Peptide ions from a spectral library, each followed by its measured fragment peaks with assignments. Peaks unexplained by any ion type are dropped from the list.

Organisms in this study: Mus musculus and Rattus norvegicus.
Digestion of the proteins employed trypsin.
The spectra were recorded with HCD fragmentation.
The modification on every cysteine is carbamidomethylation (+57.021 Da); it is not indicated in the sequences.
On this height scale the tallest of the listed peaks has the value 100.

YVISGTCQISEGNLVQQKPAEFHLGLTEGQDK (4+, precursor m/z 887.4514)
101.072, 6 = imm(Q)
110.072, 9 = imm(H)
120.082, 10 = imm(F)
129.103, 14 = y1-H2O
133.044, 7 = imm(C(cam))
136.076, 49 = imm(Y)
147.114, 5 = y1
173.130, 5 = int(IS-CO)
201.124, 11 = int(IS)
235.145, 100 = a2
262.141, 5 = y2
263.140, 76 = b2
289.098, 17 = int(CQ)
376.224, 9 = b3
390.146, 5 = int(TCQ)
402.183, 5 = int(CQI)
447.223, 10 = y4
463.258, 5 = b4
549.286, 7 = y10++
677.315, 11 = y6
770.399, 5 = y21+++
771.389, 23 = y14++
790.393, 5 = y7
835.433, 6 = y15++
842.432, 12 = y23+++
847.419, 30 = y8
880.124, 5 = y24+++
890.948, 5 = y16-NH3++
954.488, 6 = y17-H2O++
954.986, 18 = y17-NH3++
960.503, 16 = y9
963.501, 5 = y17++
963.999, 9 = y17++ isotope
1013.040, 11 = y18++
1069.564, 7 = y19++
1097.568, 6 = y10
1146.590, 5 = y21-NH3++
1155.113, 11 = y21++
1244.627, 5 = y11
1263.146, 20 = y23++
1319.672, 11 = y24++
1541.763, 13 = y14
P(correct): 99%

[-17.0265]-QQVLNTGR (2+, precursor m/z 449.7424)
101.072, 5 = imm(Q)
158.093, 8 = y1-NH3
175.120, 32 = y1
185.166, 12 = int(VL-CO)
188.103, 4 = int(NT-CO)
212.104, 22 = a2
213.160, 4 = int(VL)
215.115, 5 = y2-NH3
216.099, 6 = int(NT)
223.073, 7 = b2-NH3
228.135, 8 = int(QV)
232.140, 18 = y2
240.099, 96 = b2
311.173, 34 = a3
315.178, 4 = y3-H2O
316.163, 6 = y3-NH3
327.203, 4 = int(VLN)
333.190, 34 = y3
339.167, 46 = b3
429.223, 9 = y4-H2O
430.205, 28 = y4-NH3
447.233, 100 = y4
542.310, 4 = y5-H2O
543.292, 15 = y5-NH3
560.318, 94 = y5
659.386, 36 = y6
P(correct): 99%